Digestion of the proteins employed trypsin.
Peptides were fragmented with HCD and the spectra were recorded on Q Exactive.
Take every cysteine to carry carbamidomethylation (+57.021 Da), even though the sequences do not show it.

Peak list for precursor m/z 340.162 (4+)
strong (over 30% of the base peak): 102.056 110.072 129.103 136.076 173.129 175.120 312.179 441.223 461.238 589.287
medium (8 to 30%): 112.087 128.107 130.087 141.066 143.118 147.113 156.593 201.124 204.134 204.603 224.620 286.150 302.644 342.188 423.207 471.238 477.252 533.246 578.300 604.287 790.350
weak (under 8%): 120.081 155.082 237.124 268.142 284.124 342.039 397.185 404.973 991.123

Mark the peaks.
y1 +R at 175.120 | y2 +H at 312.179 | y2++ at 156.593 | y3 +E at 441.223 | y4 +Y at 604.287 | y4++ at 302.644 | y6 +GE at 790.350 | b3 +GQR at 342.188 | b4 +E at 471.238 | y3-H2O at 423.207 | internal EPG at 284.124 | immonium E at 102.056 | immonium H at 110.072 | immonium R-NH3 at 112.087 | immonium Y at 136.076

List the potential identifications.
GQREPGEYEHR
Conf.: 99%

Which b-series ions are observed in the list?
b3 and b4.

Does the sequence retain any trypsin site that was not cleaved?
1; cleavage was missed after R3.